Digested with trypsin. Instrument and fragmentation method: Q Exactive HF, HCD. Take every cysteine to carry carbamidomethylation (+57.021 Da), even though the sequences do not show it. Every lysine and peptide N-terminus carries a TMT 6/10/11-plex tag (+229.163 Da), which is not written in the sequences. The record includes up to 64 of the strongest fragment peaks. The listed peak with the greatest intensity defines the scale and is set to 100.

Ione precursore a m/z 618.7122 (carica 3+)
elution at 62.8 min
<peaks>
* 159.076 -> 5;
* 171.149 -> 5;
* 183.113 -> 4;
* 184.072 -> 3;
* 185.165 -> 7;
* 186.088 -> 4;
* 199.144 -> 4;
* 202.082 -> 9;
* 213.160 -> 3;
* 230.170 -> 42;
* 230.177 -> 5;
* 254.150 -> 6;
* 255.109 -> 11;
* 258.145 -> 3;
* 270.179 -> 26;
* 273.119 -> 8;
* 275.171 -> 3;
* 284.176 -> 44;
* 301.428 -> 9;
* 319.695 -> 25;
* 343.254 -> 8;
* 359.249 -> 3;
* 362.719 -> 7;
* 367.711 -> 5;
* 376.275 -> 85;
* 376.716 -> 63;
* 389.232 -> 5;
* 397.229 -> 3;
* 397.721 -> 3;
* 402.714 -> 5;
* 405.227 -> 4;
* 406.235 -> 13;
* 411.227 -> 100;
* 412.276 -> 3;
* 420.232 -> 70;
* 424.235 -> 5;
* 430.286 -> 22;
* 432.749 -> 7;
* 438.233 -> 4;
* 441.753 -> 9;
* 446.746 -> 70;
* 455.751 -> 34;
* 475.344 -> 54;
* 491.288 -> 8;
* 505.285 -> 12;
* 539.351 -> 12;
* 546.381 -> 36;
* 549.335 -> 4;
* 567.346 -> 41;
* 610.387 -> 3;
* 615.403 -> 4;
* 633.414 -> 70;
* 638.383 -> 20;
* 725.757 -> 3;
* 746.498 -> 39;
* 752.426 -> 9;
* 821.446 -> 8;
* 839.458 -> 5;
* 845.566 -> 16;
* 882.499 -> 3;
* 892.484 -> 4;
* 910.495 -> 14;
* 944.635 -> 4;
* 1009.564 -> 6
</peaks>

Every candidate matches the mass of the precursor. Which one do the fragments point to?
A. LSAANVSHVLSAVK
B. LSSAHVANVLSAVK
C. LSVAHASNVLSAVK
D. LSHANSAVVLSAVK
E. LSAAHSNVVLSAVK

D, LSHANSAVVLSAVK. The b and y ions that match come to 10 for A, 10 for B, 10 for C, 21 for D and 13 for E.

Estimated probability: 99%
Annotation:
int SA 159.076
int VV-CO 171.149
int NS-H2O 184.072
int VL-CO 185.165
int AN 186.088
int VV 199.144
int NS 202.082
int VL 213.160
cleaved tag 230.170
int ANS-H2O 255.109
int SAV 258.145
int AVV 270.179
int ANS 273.119
b3-H2O²⁺ 275.171
b3²⁺ 284.176
b4²⁺ 319.695
b1 343.254
y1-NH3 359.249
b5-H2O²⁺ 367.711
y1 376.275
b5²⁺ 376.716
b6-H2O²⁺ 411.227
b2-H2O 412.276
b6²⁺ 420.232
b2 430.286
b7-H2O²⁺ 446.746
b7²⁺ 455.751
y2 475.344
b8²⁺ 505.285
a3 539.351
y3 546.381
b3-H2O 549.335
b3 567.346
a4 610.387
y4-H2O 615.403
y4 633.414
b4 638.383
y5 746.498
b5 752.426
b6-H2O 821.446
b6 839.458
y6 845.566
a7 882.499
b7-H2O 892.484
b7 910.495
y7 944.635
b8 1009.564